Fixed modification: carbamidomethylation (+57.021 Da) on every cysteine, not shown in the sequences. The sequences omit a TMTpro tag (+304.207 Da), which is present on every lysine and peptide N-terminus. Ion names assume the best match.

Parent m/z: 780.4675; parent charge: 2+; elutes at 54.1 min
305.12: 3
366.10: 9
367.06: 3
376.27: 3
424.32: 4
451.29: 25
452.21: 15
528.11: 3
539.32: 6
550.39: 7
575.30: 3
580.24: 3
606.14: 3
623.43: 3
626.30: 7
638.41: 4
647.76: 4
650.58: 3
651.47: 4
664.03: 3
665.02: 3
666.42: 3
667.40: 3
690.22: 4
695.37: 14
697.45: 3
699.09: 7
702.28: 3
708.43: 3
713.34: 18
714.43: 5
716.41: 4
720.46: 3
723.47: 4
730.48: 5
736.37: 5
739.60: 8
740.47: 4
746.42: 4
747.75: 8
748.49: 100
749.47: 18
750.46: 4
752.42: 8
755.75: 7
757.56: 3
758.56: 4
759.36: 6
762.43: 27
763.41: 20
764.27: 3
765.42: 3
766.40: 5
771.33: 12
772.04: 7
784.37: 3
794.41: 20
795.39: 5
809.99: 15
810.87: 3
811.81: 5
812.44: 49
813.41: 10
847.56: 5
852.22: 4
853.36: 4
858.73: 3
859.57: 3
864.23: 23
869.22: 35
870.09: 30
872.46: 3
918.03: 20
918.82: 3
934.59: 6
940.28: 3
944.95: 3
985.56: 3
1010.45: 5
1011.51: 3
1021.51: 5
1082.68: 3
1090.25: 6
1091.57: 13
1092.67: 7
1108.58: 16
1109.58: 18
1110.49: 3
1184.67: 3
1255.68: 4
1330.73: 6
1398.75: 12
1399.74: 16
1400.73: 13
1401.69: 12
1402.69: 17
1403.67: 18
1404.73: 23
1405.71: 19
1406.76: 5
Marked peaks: {"748.49": "y(4)", "812.44": "b(5)", "451.29": "y(1)", "794.41": "b(5)-H2O", "713.34": "b(4)", "749.47": "y(4) M+1", "1109.58": "b(8)", "1108.58": "y(8)", "452.21": "b(1)", "695.37": "b(4)-H2O", "1091.57": "b(8)-H2O or y(8)-NH3", "771.33": "prec-H2O++", "813.41": "b(5) M+1", "626.30": "b(3)", "550.39": "y(2)", "539.32": "b(2)", "934.59": "y(6)", "730.48": "y(4)-H2O", "1021.51": "y(7)", "847.56": "y(5)", "714.43": "b(4) M+1", "1010.45": "b(7)", "795.39": "b(5)-H2O M+1", "651.47": "y(3)", "1110.49": "b(8) M+1", "1011.51": "b(7) M+1", "784.37": "a(5)"}
Ranking:
1. FSSSVPTVK [99%]
PTMs: only the fixed ones
Calculated monoisotopic mass: 1558.9216 Da
Error: -0.7 ppm
Share of listed intensity explained: 43%
Backbone bonds with an ion: 8 of 8
From protein: Methylmalonate-semialdehyde/malonate-semialdehyde dehydrogenase [acylating], mitochondrial (ALDH6A1, Q02252)
Protein positions: 33-41
Observed mass: 1558.920 Da
Cleavage: one end was not made by the enzyme
Stretches of unproven order: none

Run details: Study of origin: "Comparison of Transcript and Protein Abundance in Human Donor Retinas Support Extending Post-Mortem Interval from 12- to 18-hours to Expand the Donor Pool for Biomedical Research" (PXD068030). organism=Homo sapiens. Conditions of this sample: material: retina (macular punch inferior to fovea); mixed in multiplex: post-mortem interval 12 h and 18 h, 7 donors; fraction: high pH fraction 32% acetonitrile. The peptides come from proteins digested with trypsin. Mass spectrometer Orbitrap Eclipse, fragmentation CID. Fragments were measured at unit resolution, so match them within 0.5 m/z.